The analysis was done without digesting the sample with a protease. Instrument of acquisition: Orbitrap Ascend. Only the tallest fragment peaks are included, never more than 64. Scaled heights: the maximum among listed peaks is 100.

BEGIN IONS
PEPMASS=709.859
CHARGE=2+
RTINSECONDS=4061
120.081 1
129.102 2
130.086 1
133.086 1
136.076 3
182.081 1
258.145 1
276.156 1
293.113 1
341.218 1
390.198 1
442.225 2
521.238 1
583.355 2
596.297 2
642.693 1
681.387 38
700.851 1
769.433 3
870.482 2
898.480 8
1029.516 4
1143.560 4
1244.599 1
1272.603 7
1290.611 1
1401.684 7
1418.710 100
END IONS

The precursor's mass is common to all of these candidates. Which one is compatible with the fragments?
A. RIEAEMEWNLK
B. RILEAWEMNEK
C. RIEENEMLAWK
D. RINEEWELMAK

B
Matching the b and y ions to the spectrum gives 1 for A, 9 for B, 1 for C and 1 for D.

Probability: 99%
Peak identities: 276.16 (y2) | 390.20 (y3) | 521.24 (y4) | 583.36 (b5) | 769.43 (b6) | 898.48 (b7) | 1029.52 (b8) | 1143.56 (b9) | 1272.60 (b10) | 129.10 (y1-H2O) | 130.09 (y1-NH3) | 258.15 (y2-H2O) | 1244.60 (y10-H2O) | 870.48 (a7) | 700.85 (p-H2O^2+) | 1418.71 (p)